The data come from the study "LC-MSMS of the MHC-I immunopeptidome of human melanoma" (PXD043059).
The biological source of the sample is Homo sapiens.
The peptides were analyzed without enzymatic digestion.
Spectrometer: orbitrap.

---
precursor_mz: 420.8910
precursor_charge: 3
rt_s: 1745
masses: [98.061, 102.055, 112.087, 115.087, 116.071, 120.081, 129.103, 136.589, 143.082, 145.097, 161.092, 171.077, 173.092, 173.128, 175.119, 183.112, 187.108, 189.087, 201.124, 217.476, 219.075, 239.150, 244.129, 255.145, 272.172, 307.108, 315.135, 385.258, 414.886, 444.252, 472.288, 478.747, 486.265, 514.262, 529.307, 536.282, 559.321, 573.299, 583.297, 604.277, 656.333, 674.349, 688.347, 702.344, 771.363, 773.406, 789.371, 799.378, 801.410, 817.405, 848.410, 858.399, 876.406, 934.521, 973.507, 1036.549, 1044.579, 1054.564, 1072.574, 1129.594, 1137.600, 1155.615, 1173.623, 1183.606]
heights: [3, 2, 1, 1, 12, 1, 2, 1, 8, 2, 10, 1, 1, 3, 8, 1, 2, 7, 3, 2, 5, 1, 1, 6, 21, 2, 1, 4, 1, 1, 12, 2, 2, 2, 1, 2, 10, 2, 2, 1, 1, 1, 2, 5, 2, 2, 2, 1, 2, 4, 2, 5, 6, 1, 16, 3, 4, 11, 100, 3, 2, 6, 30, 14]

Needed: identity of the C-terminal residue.
R, that is, arginine.

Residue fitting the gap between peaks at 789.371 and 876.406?
Difference 87.035, in line with serine (S) (residue mass 87.032).

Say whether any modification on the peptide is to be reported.
The answer is no.

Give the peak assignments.
175.12 = y1; 272.17 = y2; 136.59 = y2^2; 385.26 = y3; 472.29 = y4; 559.32 = y5; 817.41 = y7; 973.51 = y8; 1072.57 = y9; 1173.62 = y10; 189.09 = b2; 444.25 = b4; 573.30 = b5; 702.34 = b6; 789.37 = b7; 876.41 = b8; 255.15 = y2-NH3; 478.75 = y8-NH3^2; 1054.56 = y9-H2O; 1155.62 = y10-H2O; 171.08 = b2-H2O; 771.36 = b7-H2O; 858.40 = b8-H2O; 161.09 = a2; 674.35 = a6; 848.41 = a8; 414.89 = p-H2O^3; 173.13 = int(TV-CO); 183.11 = int(TV-H2O); 201.12 = int(TV); 486.27 = int(TVRE); 514.26 = int(VREE); 102.06 = E immonium; 112.09 = R-NH3 immonium

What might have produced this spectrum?
STVREESSIPR [0.99]

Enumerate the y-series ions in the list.
y1, y2, y3, y4, y5, y7, y8, y9 and y10.

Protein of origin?
Holocytochrome c-type synthase (HCCS, P53701), residues 101 to 111.